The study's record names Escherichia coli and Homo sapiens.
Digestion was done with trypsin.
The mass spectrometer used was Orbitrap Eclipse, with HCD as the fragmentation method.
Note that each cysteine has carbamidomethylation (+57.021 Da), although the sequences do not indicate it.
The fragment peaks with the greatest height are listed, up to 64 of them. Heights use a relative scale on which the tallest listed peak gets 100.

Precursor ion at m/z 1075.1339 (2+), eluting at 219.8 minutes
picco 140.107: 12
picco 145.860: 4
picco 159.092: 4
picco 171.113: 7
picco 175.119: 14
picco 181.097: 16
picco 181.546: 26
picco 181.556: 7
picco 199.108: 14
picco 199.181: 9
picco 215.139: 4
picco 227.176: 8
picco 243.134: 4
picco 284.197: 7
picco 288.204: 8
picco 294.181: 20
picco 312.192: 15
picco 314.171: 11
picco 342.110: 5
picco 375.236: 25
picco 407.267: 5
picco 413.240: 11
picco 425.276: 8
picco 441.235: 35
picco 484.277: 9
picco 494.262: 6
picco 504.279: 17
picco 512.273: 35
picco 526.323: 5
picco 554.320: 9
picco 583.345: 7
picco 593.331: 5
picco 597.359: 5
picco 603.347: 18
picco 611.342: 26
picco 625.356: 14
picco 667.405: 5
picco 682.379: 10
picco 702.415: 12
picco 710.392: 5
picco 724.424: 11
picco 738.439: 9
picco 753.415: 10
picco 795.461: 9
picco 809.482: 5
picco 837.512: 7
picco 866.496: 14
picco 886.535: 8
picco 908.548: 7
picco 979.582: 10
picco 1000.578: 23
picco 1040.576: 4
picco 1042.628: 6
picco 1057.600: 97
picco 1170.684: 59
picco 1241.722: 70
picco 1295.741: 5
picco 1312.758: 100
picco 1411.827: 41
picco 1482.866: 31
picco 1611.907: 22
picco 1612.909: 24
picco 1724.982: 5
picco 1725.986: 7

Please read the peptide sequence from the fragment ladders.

The precursor ion (m/z 1075.1339, charge 2+) has a neutral mass of 2148.253 Da.

y-ion ladder, read starting at the C-terminus, from H2O plus a proton (19.018):
y1 175.119: +156.101 = R
y2 288.204: +113.085 = L/I
y3 375.236: +87.032 = S
y4 504.279: +129.043 = E
y5 603.347: +99.068 = V
y6 702.415: +99.068 = V
y ion 886.535: +184.120 = a gap that could be A + L/I
y ion 1000.578: +114.043 = N
y ion 1057.600: +57.022 = G
y ion 1170.684: +113.084 = L/I
y ion 1241.722: +71.038 = A
y ion 1312.758: +71.036 = A
y ion 1411.827: +99.069 = V
y ion 1482.866: +71.039 = A
y ion 1611.907: +129.041 = E
y ion 1724.982: +113.075 = L/I
Whole peptide (MH+) minus the last y ion: 424.28 = a gap, left open

b series read N-terminus first; origin at a proton (1.007):
b2 227.176: +226.169 = possibly L/I + L/I
b4 425.276: +198.100 = a gap that could be P + T
b6 667.405: +242.129 = a gap that could be E + L/I, or K + N
b7 738.439: +71.034 = A
b8 837.512: +99.073 = V
b9 908.548: +71.036 = A
b10 979.582: +71.034 = A

That gives <226.169><198.100>LEAVAALGN<184.120>VVESLR; these steps do not settle the rest. Mass does not tell L from I, so L stands for either.

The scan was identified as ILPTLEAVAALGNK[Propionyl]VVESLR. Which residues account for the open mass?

IL accounts for the 226.169 gap (calc. 226.168).
PT accounts for the 198.100 gap (calc. 198.100).
K[Propionyl] accounts for the 184.120 gap (calc. 184.121).
Whole peptide: calculated 2148.252 Da, measured 2148.253.

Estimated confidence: 90%
Marked peaks: 175.119 [y1], 288.204 [y2], 375.236 [y3], 504.279 [y4], 603.347 [y5], 702.415 [y6], 886.535 [y7], 1000.578 [y8], 1057.600 [y9], 1170.684 [y10], 1241.722 [y11], 1312.758 [y12], 1411.827 [y13], 1482.866 [y14], 1611.907 [y15], 1724.982 [y16], 227.176 [b2], 425.276 [b4], 667.405 [b6], 738.439 [b7], 837.512 [b8], 908.548 [b9], 979.582 [b10], 724.424 [b14 2+], 1040.576 [y9-NH3], 1295.741 [y12-NH3], 407.267 [b4-H2O], 199.181 [a2], 171.113 [internal-AV], 181.097 [internal-PT-H2O], 199.108 [internal-PT], 215.139 [internal-TL], 243.134 [internal-LE], 284.197 [internal-K[Propionyl]V], 294.181 [internal-LPT-H2O], 312.192 [internal-LPT], 314.171 [internal-LEA], 413.240 [internal-LEAV], 441.235 [internal-PTLE], 512.273 [internal-PTLEA], 611.342 [internal-PTLEAV], 1612.909 [y15 isotope], 1725.986 [y16 isotope]